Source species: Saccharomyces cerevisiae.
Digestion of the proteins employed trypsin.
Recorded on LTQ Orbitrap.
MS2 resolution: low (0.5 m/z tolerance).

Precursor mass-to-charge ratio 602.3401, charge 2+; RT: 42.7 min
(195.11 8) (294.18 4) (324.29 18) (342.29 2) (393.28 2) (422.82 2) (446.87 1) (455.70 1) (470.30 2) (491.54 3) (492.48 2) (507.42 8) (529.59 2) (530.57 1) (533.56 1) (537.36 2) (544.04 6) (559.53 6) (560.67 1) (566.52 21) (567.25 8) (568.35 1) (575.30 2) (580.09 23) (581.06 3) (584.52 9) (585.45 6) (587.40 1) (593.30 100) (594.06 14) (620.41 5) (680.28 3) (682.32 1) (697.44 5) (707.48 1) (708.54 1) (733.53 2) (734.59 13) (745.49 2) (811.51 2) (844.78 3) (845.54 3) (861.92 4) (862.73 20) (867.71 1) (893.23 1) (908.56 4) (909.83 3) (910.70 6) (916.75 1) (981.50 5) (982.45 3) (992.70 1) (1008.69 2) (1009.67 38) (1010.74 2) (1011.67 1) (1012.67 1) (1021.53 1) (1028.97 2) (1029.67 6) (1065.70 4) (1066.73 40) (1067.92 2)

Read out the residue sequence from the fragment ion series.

The precursor m/z of 602.3401 at charge 2+ translates to a neutral mass of 1202.666 Da.

y ladder from the C-terminus, baseline water + proton = 19.018:
y2 294.18: +275.16 = perhaps C(+57.02) + D, or F + K/Q, or K/Q + M(+15.99) (order unknown)
y4 507.42: +213.24 = perhaps G + R, or N + V (order unknown)
y5 620.41: +112.99 = L/I
y6 734.59: +114.18 = N
y7 862.73: +128.14 = K/Q
y8 1009.67: +146.94 = F
y9 1066.73: +57.06 = G
End of the y ladder to MH+: 136.94 = H

In the b series, reading runs from the N-terminus and begins at a proton (1.007):
b2 195.11: +194.10 = perhaps G + H, or P + P (order unknown)
b3 342.29: +147.18 = F
b4 470.30: +128.01 = K/Q
b5 584.52: +114.22 = N
b6 697.44: +112.92 = L/I
b8 910.70: +213.26 = perhaps G + R, or N + V (order unknown)
Final b -> MH+ less water: 274.96 = perhaps C(+57.02) + D, or F + K/Q, or K/Q + M(+15.99) (order unknown)

Together the steps give HGF(K/Q)NL(213.26 Da)(275.16 Da), with each open stretch written as its mass. Leu and Ile weigh the same, so both are written L.

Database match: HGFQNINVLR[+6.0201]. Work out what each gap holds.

NV weighs 213.111, for the gap of 213.26.
LR[+6.0201] weighs 275.205, for the gap of 275.16.
Calculated mass 1202.662 Da; observed 1202.666 Da.

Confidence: firm
Fragment annotation:
b2 195.11
y2 294.18
b3-H2O 324.29
b3 342.29
b4 470.30
y4 507.42
b5-H2O 566.52
b5-NH3 567.25
b5-NH3 13C 568.35
b5 584.52
precursor-H2O²⁺ 593.30
y5 620.41
b6-NH3 680.28
b6 697.44
y6 734.59
y7 862.73
b8 910.70
y8 1009.67
y8 13C 1010.74
y9 1066.73
y9 13C 1067.92